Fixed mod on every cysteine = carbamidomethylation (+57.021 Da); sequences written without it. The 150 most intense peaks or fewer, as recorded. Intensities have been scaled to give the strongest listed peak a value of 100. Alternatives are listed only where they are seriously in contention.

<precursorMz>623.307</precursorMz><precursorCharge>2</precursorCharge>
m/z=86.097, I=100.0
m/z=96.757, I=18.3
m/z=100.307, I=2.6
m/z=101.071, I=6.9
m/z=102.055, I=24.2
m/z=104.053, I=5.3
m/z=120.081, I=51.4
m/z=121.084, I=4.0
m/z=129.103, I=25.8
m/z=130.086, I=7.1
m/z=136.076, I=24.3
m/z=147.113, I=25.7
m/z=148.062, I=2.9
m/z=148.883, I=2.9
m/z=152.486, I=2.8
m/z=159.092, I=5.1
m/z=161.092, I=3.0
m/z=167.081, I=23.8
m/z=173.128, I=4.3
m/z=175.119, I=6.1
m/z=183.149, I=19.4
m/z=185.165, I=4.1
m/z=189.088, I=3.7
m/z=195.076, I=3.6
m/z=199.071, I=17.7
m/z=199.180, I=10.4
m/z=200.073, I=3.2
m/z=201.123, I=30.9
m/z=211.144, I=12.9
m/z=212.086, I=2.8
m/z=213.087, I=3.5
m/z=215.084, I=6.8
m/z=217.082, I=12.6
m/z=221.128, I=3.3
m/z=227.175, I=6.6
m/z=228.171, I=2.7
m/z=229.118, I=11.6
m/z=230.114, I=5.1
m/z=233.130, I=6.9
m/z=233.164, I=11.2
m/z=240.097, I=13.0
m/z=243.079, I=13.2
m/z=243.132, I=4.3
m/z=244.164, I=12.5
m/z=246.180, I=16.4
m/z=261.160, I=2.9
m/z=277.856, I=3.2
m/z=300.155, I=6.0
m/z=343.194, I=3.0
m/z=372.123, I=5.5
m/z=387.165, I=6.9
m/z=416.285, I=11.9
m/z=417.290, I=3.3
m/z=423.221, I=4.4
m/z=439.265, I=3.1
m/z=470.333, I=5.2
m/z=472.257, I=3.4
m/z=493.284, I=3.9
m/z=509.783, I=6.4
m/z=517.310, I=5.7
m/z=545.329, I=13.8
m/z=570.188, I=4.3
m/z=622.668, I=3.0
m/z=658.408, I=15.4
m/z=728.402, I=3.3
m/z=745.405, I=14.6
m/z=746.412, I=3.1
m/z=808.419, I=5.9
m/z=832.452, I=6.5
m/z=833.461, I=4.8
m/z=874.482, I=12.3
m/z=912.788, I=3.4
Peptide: [Gln->pyro-Glu]-QMESEIEGIVK
Assignment confidence: 0.99
Mods: cyclisation to pyroglutamate on the N-terminus
Calculated mass: 1244.5959 Da
Intensity explained: 41%
Bond coverage: 7 of 10
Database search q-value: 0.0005
Protein: ATP synthase subunit d, mitochondrial (TRIADDRAFT_36784, B3SCZ7)
Protein positions: 94-104
Observed mass: 1244.599 Da
Order not shown by the fragments: Q1-M2, S4-E5, G8-I9
What each peak is: imm(L/I) at 86.097; y1-H2O at 129.103; y1 at 147.113; imm(E) at 102.055; y2 at 246.180; y6 at 658.408; y5 at 545.329; b2 at 243.079; y8 at 874.482; y4 at 416.285; y1-NH3 at 130.086; imm(Q) at 101.071; a2 at 215.084; int IEG at 300.155; b3 at 372.123; imm(M) at 104.053; b5-H2O at 570.188; y4+i at 417.290; y2-H2O at 228.171

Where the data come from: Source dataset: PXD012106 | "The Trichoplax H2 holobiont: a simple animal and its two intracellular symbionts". Material from Trichoplax sp. H2 was analysed. The sample: material: whole animals. For digestion, trypsin was used. Fragmentation: HCD; instrument: Q Exactive.